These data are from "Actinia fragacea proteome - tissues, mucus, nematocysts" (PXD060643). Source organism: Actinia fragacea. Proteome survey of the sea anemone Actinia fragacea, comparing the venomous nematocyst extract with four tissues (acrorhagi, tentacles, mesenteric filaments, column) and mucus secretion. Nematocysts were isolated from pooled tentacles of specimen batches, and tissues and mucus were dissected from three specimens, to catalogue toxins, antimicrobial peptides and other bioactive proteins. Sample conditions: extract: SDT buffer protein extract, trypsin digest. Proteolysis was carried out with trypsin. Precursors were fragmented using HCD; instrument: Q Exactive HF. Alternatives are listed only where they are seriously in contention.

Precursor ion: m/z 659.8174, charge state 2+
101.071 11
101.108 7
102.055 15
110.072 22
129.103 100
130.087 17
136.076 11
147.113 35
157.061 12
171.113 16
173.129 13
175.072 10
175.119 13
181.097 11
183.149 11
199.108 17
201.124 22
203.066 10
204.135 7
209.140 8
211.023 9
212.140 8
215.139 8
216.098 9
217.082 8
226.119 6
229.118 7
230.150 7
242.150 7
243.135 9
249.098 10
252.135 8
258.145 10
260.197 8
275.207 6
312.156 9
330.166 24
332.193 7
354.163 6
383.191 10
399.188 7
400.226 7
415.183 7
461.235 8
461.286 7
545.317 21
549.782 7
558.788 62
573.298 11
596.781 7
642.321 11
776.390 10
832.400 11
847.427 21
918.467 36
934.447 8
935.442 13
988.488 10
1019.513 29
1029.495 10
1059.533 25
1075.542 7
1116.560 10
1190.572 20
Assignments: imm. K 101.11 | imm. E 102.06 | y1-H2O 129.10 | y1-NH3 130.09 | y1 147.11 | a2 175.07 | b2 203.07 | y2 275.21 | y3 461.29 | y10-H2O²⁺ 549.78 | y10²⁺ 558.79 | y4-NH3 573.30 | y6 776.39 | y7 847.43 | y8 918.47 | y9 1019.51 | y10 1116.56
Peptide: SDPTAADAEWKK, probability 99%
Intensity explained: 43%; Bond coverage: 8 of 11; Neutral mass: 1317.620 Da; Peptide ends: one end was not made by the enzyme